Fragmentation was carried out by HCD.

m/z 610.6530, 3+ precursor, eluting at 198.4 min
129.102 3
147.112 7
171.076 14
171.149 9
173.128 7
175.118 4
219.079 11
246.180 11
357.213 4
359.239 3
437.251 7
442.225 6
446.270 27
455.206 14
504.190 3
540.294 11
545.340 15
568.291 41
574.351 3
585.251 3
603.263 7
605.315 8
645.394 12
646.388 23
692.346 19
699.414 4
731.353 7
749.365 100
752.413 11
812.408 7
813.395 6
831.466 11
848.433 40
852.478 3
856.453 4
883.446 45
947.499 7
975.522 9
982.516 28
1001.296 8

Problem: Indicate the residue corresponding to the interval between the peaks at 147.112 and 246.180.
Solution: Between the peaks lies a gap of 99.068, matching valine (V), for which the residue mass is 99.068.

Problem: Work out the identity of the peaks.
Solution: 147.11 [y1]; 246.18 [y2]; 605.32 [y5]; 692.35 [y6]; 749.37 [y7]; 848.43 [y8]; 947.50 [y9]; 219.08 [b2]; 455.21 [b4]; 568.29 [b5]; 812.41 [b7]; 883.45 [b8]; 442.23 [b8^2]; 982.52 [b9]; 129.10 [y1-H2O]; 357.21 [y3-H2O]; 731.35 [y7-H2O]; 540.29 [a5]; 437.25 [int. SVHL]

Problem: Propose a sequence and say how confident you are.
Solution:
#1 MSVHLPFAVVGSTEEVK (confidence 0.99)

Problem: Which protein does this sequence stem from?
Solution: Septin-11 (SEPTIN11, Q9NVA2), residues 228 to 244.

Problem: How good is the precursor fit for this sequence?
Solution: With a calculated m/z of 610.6537, the error comes to -1.2 ppm.

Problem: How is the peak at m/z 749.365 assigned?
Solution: Assignment for m/z 749.365: y7, i.e. the last 7 residues (GSTEEVK), charge 1+.